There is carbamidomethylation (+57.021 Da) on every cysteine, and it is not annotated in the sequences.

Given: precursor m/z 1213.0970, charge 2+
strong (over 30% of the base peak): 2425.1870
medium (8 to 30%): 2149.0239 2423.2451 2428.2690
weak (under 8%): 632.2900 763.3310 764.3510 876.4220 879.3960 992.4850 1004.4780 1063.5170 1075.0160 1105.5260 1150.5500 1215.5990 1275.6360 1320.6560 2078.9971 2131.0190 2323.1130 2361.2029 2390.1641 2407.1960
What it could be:
- IYPEEMIQTGISAIDGM[Oxidation]NSIAR	0.90
Molecular formula: C103H169N27O36S2
Calculated monoisotopic mass: 2424.1665 Da
Error: +5.3 ppm
Explained intensity: 25%
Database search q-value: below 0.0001
Protein: V-type proton ATPase subunit B, brain isoform (Atp6v1b2, P62814)
Location: 164-185
Species: Mus musculus
Peaks accounted for: 632.2900 (b5); 763.3310 (b6); 876.4220 (b7); 879.3960 (y8); 992.4850 (y9); 1004.4780 (b8); 1063.5170 (y10); 1075.0160 (y20(2+)); 1105.5260 (b9); 1150.5500 (y11); 1275.6360 (b11); 1320.6560 (y13); 2131.0190 (y20-H2O); 2149.0239 (y20)

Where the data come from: The sample was sourced from Mus musculus. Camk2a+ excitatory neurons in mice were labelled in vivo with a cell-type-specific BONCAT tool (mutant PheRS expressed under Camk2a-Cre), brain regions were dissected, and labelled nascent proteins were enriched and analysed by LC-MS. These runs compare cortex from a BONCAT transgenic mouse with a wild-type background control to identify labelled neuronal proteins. Conditions of this sample: extract: BONCAT-labelled protein enrichment (DBCO beads). Cleavage enzyme: trypsin. Spectra were acquired on timsTOF Pro.